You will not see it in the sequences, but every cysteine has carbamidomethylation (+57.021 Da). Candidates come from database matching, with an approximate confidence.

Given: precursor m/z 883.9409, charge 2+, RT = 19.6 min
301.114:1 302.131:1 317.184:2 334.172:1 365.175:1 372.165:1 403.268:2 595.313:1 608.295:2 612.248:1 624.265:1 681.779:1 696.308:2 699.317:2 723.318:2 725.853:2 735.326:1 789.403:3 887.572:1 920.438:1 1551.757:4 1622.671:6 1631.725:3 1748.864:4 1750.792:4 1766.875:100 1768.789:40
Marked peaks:
b3: 317.184
y4: 403.268
y14^2: 725.853
y8: 789.403
y9: 920.438
y15: 1551.757
parent: 1766.875
Likeliest peptide: KSTPYAAQMAAEDAGKK
Estimated probability: 90%
Chemical formula: C75H123N21O26S | Calculated monoisotopic mass: 1765.8669 Da | Protein match: Small ribosomal subunit protein uS11 (rpsK, B8H4F7) | Location: 57-73 | Organism: Caulobacter vibrioides | Precursor neutral mass: 1765.867 Da | Order not shown by the fragments: K1-S2, P4-Q8, A10-D13, A14-K17

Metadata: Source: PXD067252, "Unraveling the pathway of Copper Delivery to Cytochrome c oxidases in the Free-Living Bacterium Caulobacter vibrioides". The sample under study is from Caulobacter vibrioides NA1000. The study examines how Caulobacter vibrioides delivers copper to its aa3-type and cbb3-type cytochrome c oxidases, including the roles of the FixI ATPase, the PccA chaperone, CtaG and the outer membrane receptor TccA. Label-free proteomics compared whole-cell proteomes of wild type and Cu-trafficking or oxidase mutants, and of cells grown aerobically or microaerobically in PYE medium. Recorded for this sample: strain: NA1000; material: whole cells. Digestion enzyme: trypsin. Run on timsTOF Pro.